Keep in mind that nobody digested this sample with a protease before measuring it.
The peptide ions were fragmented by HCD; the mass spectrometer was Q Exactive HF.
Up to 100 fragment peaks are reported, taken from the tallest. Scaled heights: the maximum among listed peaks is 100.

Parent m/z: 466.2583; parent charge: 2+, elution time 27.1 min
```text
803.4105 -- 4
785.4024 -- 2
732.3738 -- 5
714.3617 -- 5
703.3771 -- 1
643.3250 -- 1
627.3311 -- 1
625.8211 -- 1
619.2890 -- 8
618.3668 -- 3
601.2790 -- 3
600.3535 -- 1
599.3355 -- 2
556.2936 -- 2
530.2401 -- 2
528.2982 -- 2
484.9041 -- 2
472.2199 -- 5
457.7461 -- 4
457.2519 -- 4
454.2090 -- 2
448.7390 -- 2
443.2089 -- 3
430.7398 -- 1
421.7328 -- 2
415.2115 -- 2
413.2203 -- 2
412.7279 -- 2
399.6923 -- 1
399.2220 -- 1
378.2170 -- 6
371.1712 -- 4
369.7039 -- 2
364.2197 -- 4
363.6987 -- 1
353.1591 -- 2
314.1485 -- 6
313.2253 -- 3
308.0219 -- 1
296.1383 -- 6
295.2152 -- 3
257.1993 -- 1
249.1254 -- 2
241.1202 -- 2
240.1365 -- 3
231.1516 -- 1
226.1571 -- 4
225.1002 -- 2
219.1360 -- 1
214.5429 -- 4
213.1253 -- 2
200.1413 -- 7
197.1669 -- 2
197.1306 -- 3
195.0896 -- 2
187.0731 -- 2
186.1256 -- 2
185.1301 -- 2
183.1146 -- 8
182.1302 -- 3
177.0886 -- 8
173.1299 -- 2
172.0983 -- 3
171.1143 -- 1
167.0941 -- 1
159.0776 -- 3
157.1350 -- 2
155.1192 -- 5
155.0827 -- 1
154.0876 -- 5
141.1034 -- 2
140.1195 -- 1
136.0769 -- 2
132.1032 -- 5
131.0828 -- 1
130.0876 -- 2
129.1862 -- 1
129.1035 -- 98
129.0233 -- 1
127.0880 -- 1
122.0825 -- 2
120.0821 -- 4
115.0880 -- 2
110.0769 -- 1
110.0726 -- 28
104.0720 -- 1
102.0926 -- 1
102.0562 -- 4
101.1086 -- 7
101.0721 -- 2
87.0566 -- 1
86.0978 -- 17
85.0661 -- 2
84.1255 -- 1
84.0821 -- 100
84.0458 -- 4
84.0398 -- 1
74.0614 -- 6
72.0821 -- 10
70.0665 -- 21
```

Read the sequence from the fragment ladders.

Precursor (2+) at m/z 466.2583: neutral mass 930.502 Da.

y ladder from the C-terminus, baseline water + proton = 19.018:
y2 177.0886: +158.0708 = a gap (could be A + S, or G + T, in either order)
y3 314.1485: +137.0599 = H
y4 371.1712: +57.0227 = G
y5 472.2199: +101.0487 = T
y6 619.2890: +147.0691 = F
y7 732.3738: +113.0848 = L/I
y8 803.4105: +71.0367 = A
From the final y ion to the full peptide (MH+): 128.10 = K

b series, N-terminal end first, starting from the mass of a proton (1.007):
b2 200.1413: +199.1340 = a gap (could be A + K, in either order)
b3 313.2253: +113.0840 = L/I
b 618.3668: +305.1415 = a stretch that the mass alone does not identify
Beyond the last b ion, up to the whole peptide (MH+, less water): 295.13 = a stretch that the mass alone does not identify

What the steps support is KALFTGH[gap 158.0708]; they leave the rest open. Mass does not tell L from I, so L stands for either.

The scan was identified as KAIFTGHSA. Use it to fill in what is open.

SA accounts for the 158.0708 gap (calc. 158.069).
Peptide mass: 930.492 Da (calculated).

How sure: 0.99
Identified fragments:
  177.0886 y2
  314.1485 y3
  371.1712 y4
  472.2199 y5
  619.2890 y6
  732.3738 y7
  803.4105 y8
  200.1413 b2
  313.2253 b3
  618.3668 b6
  378.2170 b7²⁺
  421.7328 b8²⁺
  159.0776 y2-H2O
  296.1383 y3-H2O
  353.1591 y4-H2O
  454.2090 y5-H2O
  601.2790 y6-H2O
  714.3617 y7-H2O
  785.4024 y8-H2O
  182.1302 b2-H2O
  183.1146 b2-NH3
  295.2152 b3-H2O
  600.3535 b6-H2O
  369.7039 b7-NH3²⁺
  412.7279 b8-H2O²⁺
  413.2203 b8-NH3²⁺
  101.1086 a1
  457.2519 p-H2O²⁺
  457.7461 p-NH3²⁺
  443.2089 int FTGH
  74.0614 Imm-T
  84.0821 Imm-K-NH3
  86.0978 Imm-L/I
  110.0726 Imm-H
  120.0821 Imm-F